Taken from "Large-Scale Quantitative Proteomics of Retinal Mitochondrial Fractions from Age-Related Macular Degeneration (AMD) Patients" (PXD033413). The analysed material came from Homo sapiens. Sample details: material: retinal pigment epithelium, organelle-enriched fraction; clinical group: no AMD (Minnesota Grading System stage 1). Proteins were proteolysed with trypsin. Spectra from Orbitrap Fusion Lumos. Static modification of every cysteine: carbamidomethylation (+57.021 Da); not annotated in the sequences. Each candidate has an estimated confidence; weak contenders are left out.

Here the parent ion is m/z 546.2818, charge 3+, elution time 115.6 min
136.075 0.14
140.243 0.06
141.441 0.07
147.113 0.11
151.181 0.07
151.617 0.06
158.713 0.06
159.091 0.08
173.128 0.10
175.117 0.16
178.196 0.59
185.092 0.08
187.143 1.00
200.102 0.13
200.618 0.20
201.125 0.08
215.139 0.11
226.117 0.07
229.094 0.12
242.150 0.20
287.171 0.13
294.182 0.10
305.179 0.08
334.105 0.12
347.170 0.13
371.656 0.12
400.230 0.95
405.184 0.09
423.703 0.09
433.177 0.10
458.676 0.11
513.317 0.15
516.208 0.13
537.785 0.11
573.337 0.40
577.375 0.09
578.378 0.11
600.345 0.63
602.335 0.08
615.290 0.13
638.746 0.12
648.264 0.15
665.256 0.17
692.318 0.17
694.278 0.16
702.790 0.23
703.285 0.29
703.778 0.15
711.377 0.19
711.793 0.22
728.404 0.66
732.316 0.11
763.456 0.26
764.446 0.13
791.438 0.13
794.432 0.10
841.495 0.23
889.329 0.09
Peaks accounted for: {"175.117": "y1 +R", "400.230": "y3 +PQ", "200.618": "y3^2", "513.317": "y4 +I", "600.345": "y5 +S", "728.404": "y6 +Q", "841.495": "y7 +L", "334.105": "b3 +MSD", "433.177": "b4 +V", "711.377": "y6-NH3", "665.256": "b6-H2O", "136.075": "Imm-Y"}
Interpretation: MSDVYSILQSIPQR
Estimated confidence: 99%
Modified residues: none
Chemical formula: C71H117N19O23S
Explained intensity: 34%
Backbone bonds with an ion: 8 of 13
From protein: Exostosin-2 (EXT2, Q93063)
Residues: 370-383
Protein's organism: Homo sapiens
Order taken from the database: M1-D3, Y5-I7, P12-Q13